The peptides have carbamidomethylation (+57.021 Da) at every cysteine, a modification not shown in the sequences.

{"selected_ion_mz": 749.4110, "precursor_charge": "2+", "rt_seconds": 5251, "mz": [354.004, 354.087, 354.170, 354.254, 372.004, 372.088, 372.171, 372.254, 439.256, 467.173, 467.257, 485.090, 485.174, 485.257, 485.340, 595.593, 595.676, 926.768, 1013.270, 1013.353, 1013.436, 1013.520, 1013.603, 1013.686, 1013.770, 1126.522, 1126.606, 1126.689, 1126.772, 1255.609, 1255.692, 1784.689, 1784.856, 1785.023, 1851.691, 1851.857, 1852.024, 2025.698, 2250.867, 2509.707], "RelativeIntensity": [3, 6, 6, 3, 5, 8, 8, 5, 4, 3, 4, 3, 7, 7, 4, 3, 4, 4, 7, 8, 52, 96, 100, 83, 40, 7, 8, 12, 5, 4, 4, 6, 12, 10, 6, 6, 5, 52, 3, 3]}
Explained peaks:
1013.60,y9
1126.61,y10
1255.69,y11
372.17,b3
485.26,b4
354.17,b3-H2O
467.26,b4-H2O
First choice: EIEIPTNLLEQAK
Conf.: 0.90
Modified residues: none | Chemical formula: C66H112N16O23 | Calculated mass: 1496.8086 Da | Explained intensity: 22% | Source protein: Elongation factor G (fusA, Q6MU82) | Protein positions: 196-208 | Neutral mass: 1496.807 Da | Order taken from the database: E1-I2, P5-K13

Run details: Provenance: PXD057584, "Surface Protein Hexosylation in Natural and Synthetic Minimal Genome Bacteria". Species in the dataset: Mycoplasmoides genitalium G37 and Mycoplasma mycoides subsp. capri str. GM12. Stationary-phase cells grown in SP4 with maltose, PBS-washed, osmotically lysed, membranes pelleted at 36,000 x g; Rapigest, reduction/alkylation, trypsin/Lys-C digest, C18 cleanup; nanoLC C18 on Orbitrap Velos Pro, top-18 CID DDA. Sample conditions: strain: JCVI-Syn3A; material: membrane-enriched cell fraction; genotype: synthetic minimal genome; medium: SP4 medium with 3 mg/mL maltose; time: stationary phase; extract: trypsin/Lys-C digest, C18 cleanup. The proteins were cleaved with trypsin. Note that the instrument was LTQ Orbitrap Velos Pro.